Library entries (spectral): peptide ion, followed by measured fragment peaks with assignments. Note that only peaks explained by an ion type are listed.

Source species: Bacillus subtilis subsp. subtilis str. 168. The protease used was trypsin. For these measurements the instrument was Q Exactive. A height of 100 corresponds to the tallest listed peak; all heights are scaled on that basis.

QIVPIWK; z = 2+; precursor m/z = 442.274
[101.072, 11.61] (a1)
[129.102, 32.18] (y1-18)
[130.086, 30.49] (y1-17)
[147.113, 38.84] (y1)
[159.092, 80.32] (immonium W)
[169.134, 9.61] (internal VP-28)
[183.149, 29.69] (internal PI-28)
[197.129, 49.54] (internal VP)
[211.144, 28.76] (internal PI)
[214.154, 39.45] (a2)
[224.140, 30.37] (b2-18)
[225.123, 8.09] (b2-17)
[242.151, 5.79] (b2)
[272.171, 9.55] (y4^2)
[300.170, 5.03] (internal IW)
[316.165, 15.93] (y2-17)
[323.208, 28.86] (b3-18)
[333.192, 89.79] (y2)
[397.225, 11.55] (internal PIW)
[420.260, 16.78] (b4-18)
[433.267, 8.21] (prec-18^2)
[446.275, 7.07] (y3)
[533.343, 21.23] (b5-18)
[543.329, 100.00] (y4)
[642.398, 25.88] (y5)
Posterior probability: 99%

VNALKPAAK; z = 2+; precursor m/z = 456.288
[129.102, 89.05] (y1-18)
[130.086, 33.83] (y1-17)
[147.113, 52.54] (y1)
[186.122, 13.55] (a2)
[197.091, 10.84] (b2-17)
[214.119, 52.82] (b2)
[218.149, 13.01] (y2)
[240.133, 20.03] (internal PAA)
[285.155, 26.24] (b3)
[299.172, 8.39] (internal NAL)
[368.229, 17.51] (y4-18)
[386.241, 100.00] (y4)
[398.243, 11.45] (b4)
[406.755, 11.57] (y8^2)
[514.336, 13.10] (y5)
[627.421, 14.88] (y6)
[698.457, 26.60] (y7)
[812.496, 12.67] (y8)
Posterior probability: 99%

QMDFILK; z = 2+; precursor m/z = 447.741
[101.071, 7.89] (a1)
[104.053, 7.82] (immonium M)
[120.081, 88.29] (immonium F)
[129.102, 58.22] (y1-18)
[130.086, 67.93] (y1-17)
[147.113, 100.00] (y1)
[199.180, 6.61] (internal IL-28)
[227.176, 2.09] (internal IL)
[232.111, 3.00] (a2)
[233.164, 4.49] (internal FI-28)
[235.108, 16.74] (internal DF-28)
[242.095, 4.95] (b2-18)
[242.186, 11.04] (y2-18)
[243.080, 14.84] (b2-17)
[247.075, 3.95] (internal MD)
[260.197, 74.38] (y2)
[261.159, 4.91] (internal FI)
[263.102, 25.10] (internal DF)
[357.125, 9.61] (b3-18)
[358.106, 18.70] (b3-17)
[373.281, 19.11] (y3)
[375.136, 2.20] (b3)
[376.186, 16.58] (internal DFI)
[394.142, 5.48] (internal MDF)
[504.189, 49.28] (b4-18)
[520.350, 15.80] (y4)
[617.274, 28.87] (b5-18)
[635.377, 28.15] (y5)
[730.358, 2.61] (b6-18)
Posterior probability: 99%

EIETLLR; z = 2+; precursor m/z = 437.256
[102.055, 42.08] (a1)
[158.093, 9.07] (y1-17)
[175.119, 72.53] (y1)
[215.139, 100.00] (a2)
[225.123, 17.78] (b2-18)
[243.133, 8.04] (b2)
[271.175, 9.87] (y2-17)
[288.203, 52.40] (y2)
[354.167, 5.66] (b3-18)
[401.287, 35.05] (y3)
[455.215, 5.68] (b4-18)
[502.335, 67.59] (y4)
[613.366, 34.47] (y5-18)
[631.378, 99.46] (y5)
Posterior probability: 99%

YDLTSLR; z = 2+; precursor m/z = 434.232
[112.087, 1.18] (immonium R-17)
[136.076, 100.00] (immonium Y)
[158.093, 3.22] (y1-17)
[173.128, 2.56] (internal SL-28)
[175.119, 22.16] (y1)
[187.145, 1.03] (internal LT-28)
[201.123, 3.10] (internal SL)
[215.139, 1.29] (internal LT)
[251.103, 20.46] (a2)
[271.173, 5.33] (y2-17)
[279.098, 17.98] (b2)
[288.203, 2.08] (y2)
[358.209, 2.16] (y3-17)
[375.235, 11.33] (y3)
[459.258, 1.24] (y4-17)
[476.283, 27.61] (y4)
[571.359, 2.13] (y5-18)
[589.368, 42.90] (y5)
[686.383, 4.24] (y6-18)
[704.395, 29.98] (y6)
Posterior probability: 99%